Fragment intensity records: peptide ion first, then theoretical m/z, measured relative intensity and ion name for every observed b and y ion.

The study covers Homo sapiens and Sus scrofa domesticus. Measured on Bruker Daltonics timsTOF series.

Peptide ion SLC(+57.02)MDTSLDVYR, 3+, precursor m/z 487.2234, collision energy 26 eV
552.278 <100.0> <y(4)>
437.251 <86.3> <y(3)>
665.362 <81.2> <y(5)>
607.221 <58.1> <b(5)>
752.394 <49.6> <y(6)>
361.154 <41.9> <b(3)>
708.269 <41.0> <b(6)>
853.441 <41.0> <y(7)>
333.184 <19.7> <y(5)^2>
908.385 <16.2> <b(8)>

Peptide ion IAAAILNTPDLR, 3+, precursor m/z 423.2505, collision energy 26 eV
256.166 <100.0> <b(3)>
327.203 <60.7> <b(4)>
288.203 <56.2> <y(2)>
500.283 <55.4> <y(4)>
403.230 <52.7> <y(3)>
440.287 <50.9> <b(5)>
601.330 <50.0> <y(5)>
828.457 <43.8> <y(7)>
715.373 <34.8> <y(6)>

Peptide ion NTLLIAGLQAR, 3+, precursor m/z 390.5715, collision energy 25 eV
544.320 <100.0> <y(5)>
374.215 <92.9> <y(3)>
615.357 <78.8> <y(6)>
216.098 <45.1> <b(2)>
841.525 <40.8> <y(8)>
329.182 <39.1> <b(3)>
442.266 <37.0> <b(4)>
246.156 <31.5> <y(2)>
728.441 <31.0> <y(7)>
487.299 <29.3> <y(4)>
555.350 <4.9> <b(5)>

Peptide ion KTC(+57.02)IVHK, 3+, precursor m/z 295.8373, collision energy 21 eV
284.172 <100.0> <y(2)>
496.324 <89.3> <y(4)>
383.240 <63.9> <y(3)>
390.181 <59.0> <b(3)>
656.355 <44.1> <y(5)>
328.681 <24.9> <y(5)^2>
503.265 <19.8> <b(4)>
379.205 <15.1> <y(6)^2>
230.150 <14.2> <b(2)>

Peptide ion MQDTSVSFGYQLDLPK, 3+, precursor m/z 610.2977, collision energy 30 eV
467.256 <100.0> <y(8)^2>
563.213 <82.0> <b(5)>
677.356 <78.7> <y(12)^2>
472.277 <77.1> <y(4)>
585.361 <73.8> <y(5)>
476.181 <71.3> <b(4)>
438.745 <68.0> <y(7)^2>
540.790 <59.0> <y(9)^2>
876.483 <55.8> <y(7)>
375.133 <48.4> <b(3)>
713.419 <48.4> <y(6)>
749.313 <43.4> <b(7)>
357.250 <36.9> <y(3)>
933.504 <30.3> <y(8)>
662.281 <8.2> <b(6)>
1167.604 <8.2> <y(10)>

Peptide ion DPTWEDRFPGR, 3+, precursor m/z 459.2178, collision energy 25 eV
531.759 <100.0> <y(8)^2>
438.720 <55.2> <y(7)^2>
582.283 <52.2> <y(9)^2>
374.198 <41.7> <y(6)^2>
329.193 <36.5> <y(3)>
476.262 <24.8> <y(4)>

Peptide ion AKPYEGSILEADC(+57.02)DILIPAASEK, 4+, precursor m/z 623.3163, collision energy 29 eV
602.314 <100.0> <y(6)>
301.661 <67.6> <y(6)^2>
434.225 <54.0> <y(4)>
775.346 <45.3> <b(14)^2>
363.187 <44.6> <y(3)>
846.436 <41.7> <b(8)>
505.262 <41.0> <y(5)>
589.298 <38.1> <b(5)>
831.888 <32.4> <b(15)^2>
715.398 <28.8> <y(7)>
1088.562 <28.8> <b(10)>
959.520 <25.9> <b(9)>
733.352 <25.2> <b(7)>
828.483 <22.3> <y(8)>
1159.599 <15.8> <b(11)>
1056.594 <15.1> <y(10)>

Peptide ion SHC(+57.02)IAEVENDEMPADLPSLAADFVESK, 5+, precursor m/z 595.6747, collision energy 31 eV
582.301 <100.0> <y(11)^2>
780.401 <93.4> <y(15)^2>
609.324 <87.9> <y(5)>
385.129 <84.6> <b(3)>
578.240 <76.9> <b(10)^2>
569.250 <74.7> <b(5)>
795.388 <74.7> <y(7)>
1155.474 <73.6> <b(10)>
462.256 <68.1> <y(4)>
926.404 <65.9> <b(8)>
698.293 <62.6> <b(6)>
225.098 <58.3> <b(2)>
866.425 <57.1> <y(8)>
498.213 <51.7> <b(4)>
724.351 <51.7> <y(6)>
1284.516 <45.0> <b(11)>
1163.594 <37.4> <y(11)>
797.361 <24.2> <b(7)>
979.509 <12.1> <y(9)>
1183.517 <9.9> <b(22)^2>

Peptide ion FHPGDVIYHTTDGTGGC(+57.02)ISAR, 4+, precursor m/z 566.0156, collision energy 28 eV
606.303 <100.0> <y(5)>
446.272 <90.6> <y(4)>
285.135 <76.2> <b(2)>
333.188 <75.1> <y(3)>
277.622 <54.7> <b(5)^2>
533.759 <50.3> <b(9)^2>
634.807 <50.3> <b(11)^2>
653.304 <48.1> <b(6)>
382.187 <43.7> <b(3)>
828.376 <43.7> <b(16)^2>
692.320 <40.9> <b(12)^2>
720.346 <40.9> <y(7)>
799.865 <40.9> <b(15)^2>
439.209 <36.5> <b(4)>
720.831 <32.6> <b(13)^2>
554.236 <30.4> <b(5)>
1066.510 <28.7> <b(9)>
854.410 <24.3> <y(16)^2>
663.324 <23.2> <y(6)>
766.388 <21.0> <b(7)>
821.393 <5.0> <y(8)>

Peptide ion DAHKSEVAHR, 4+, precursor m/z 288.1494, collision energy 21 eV
383.215 <100.0> <y(3)>
413.730 <38.0> <y(7)^2>
312.178 <29.0> <y(2)>
698.358 <25.7> <y(6)>
482.283 <23.7> <y(4)>
668.300 <22.9> <b(6)>
611.326 <20.0> <y(5)>
324.130 <19.2> <b(3)>
539.257 <17.6> <b(5)>
826.453 <11.8> <y(7)>

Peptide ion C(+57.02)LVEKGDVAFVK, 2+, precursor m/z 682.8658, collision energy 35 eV
992.541 <100.0> <y(9)>
563.355 <73.3> <y(5)>
502.233 <62.2> <b(4)>
863.499 <60.0> <y(8)>
901.445 <58.9> <b(8)>
373.190 <57.8> <b(3)>
464.287 <53.3> <y(4)>
735.404 <40.0> <y(7)>
972.482 <37.8> <b(9)>
393.250 <30.0> <y(3)>
1091.609 <10.0> <y(10)>